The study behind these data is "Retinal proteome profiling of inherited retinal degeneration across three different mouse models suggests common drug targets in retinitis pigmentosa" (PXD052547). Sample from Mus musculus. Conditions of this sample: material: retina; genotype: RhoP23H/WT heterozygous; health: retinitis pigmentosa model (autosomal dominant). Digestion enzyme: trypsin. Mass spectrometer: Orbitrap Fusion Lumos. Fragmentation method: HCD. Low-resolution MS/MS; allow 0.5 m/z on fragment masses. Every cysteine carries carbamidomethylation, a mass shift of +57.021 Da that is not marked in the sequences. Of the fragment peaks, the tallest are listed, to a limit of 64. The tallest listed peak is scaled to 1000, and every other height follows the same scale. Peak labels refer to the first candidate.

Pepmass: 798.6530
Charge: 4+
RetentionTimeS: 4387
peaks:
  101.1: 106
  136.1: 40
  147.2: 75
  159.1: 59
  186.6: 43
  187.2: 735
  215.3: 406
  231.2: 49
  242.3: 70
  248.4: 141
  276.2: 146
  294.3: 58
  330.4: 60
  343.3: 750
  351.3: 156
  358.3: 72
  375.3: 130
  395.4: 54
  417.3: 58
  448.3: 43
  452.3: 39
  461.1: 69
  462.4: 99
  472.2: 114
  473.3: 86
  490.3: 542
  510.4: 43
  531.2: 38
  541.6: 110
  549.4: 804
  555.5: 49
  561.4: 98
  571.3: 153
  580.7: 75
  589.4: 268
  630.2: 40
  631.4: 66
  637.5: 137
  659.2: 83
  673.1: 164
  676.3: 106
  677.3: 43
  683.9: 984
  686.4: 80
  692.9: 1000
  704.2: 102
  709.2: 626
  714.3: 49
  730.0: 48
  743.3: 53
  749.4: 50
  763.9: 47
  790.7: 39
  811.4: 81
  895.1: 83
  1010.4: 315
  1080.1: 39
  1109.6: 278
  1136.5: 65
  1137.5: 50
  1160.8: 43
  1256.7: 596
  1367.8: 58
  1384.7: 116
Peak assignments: none
Likeliest peptide: no confident match